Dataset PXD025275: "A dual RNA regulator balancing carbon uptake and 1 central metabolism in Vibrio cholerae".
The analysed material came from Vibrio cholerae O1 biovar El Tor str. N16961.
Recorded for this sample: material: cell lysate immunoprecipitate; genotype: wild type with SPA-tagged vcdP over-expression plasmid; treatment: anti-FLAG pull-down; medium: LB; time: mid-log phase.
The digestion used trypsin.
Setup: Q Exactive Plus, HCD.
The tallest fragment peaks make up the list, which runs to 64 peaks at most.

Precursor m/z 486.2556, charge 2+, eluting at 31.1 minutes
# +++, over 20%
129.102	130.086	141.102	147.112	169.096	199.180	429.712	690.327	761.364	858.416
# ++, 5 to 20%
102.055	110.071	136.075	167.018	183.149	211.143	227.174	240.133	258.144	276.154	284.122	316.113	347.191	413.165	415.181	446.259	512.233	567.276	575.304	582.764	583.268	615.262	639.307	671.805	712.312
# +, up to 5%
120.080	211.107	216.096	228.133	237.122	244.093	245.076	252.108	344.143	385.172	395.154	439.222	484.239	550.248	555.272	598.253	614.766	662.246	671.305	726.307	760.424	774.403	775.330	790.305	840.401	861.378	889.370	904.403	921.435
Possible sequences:
1. IPADEVAEK, probability 99%
Precursor error: -0.5 ppm; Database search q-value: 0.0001; Precursor neutral mass: 970.497 Da; Residues the ladder does not order: none
Matched peaks: y8 2+ (429.712); y7 (761.364); y8 (858.416); y6 (690.327); y1 (147.112); y1-H2O (129.102); internal PA-CO (141.102); y1-NH3 (130.086); internal PA (169.096); internal PADEVA (583.268); y3 (347.191); y2-H2O (258.144); internal PADE (413.165); internal PAD (284.122); y2 (276.154); y4 (446.259); a2 (183.149); y5 (575.304); internal PADEV (512.233); internal ADEV (415.181); Imm-E (102.055); b2 (211.143); internal ADE (316.113); internal DEV (344.143); y8-H2O (840.401); internal DE (245.076)